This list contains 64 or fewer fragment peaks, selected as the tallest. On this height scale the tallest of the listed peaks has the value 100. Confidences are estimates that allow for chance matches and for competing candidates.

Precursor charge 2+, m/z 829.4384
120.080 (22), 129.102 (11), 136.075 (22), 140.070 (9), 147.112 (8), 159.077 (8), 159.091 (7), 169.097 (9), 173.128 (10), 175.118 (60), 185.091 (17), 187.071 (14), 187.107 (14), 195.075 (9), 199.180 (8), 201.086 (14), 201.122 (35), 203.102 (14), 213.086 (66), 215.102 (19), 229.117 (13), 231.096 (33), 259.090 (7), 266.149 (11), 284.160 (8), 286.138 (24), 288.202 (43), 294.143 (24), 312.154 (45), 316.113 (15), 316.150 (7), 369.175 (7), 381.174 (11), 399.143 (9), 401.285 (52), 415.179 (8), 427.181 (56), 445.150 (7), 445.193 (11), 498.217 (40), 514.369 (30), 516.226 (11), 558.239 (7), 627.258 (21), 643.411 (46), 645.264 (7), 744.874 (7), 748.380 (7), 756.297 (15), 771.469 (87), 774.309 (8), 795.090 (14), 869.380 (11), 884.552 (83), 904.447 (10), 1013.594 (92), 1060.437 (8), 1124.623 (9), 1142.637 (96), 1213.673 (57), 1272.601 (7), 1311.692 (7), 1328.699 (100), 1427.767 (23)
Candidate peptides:
  ETLDAQ[Deamidated]DLQELLIR (45%)
  ETLDADQ[Deamidated]LQELLIR (35%)
  ETLDAQDLQELLIR selected as M+1 (10%)
Matched peaks, assuming the first: 175.118 [y1], 288.202 [y2], 401.285 [y3], 514.369 [y4], 643.411 [y5], 771.469 [y6], 884.552 [y7], 1427.767 [y12], 231.096 [b2], 774.309 [b7], 213.086 [b2-H2O], 756.297 [b7-H2O], 869.380 [b8-H2O], 203.102 [a2], 316.113 [int. DAQ[Deamidated]]

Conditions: The sample: organism: Synechococcus; treatment: cyanophage infection. The digest was prepared with trypsin. Spectra were acquired by HCD fragmentation; the instrument was Q Exactive.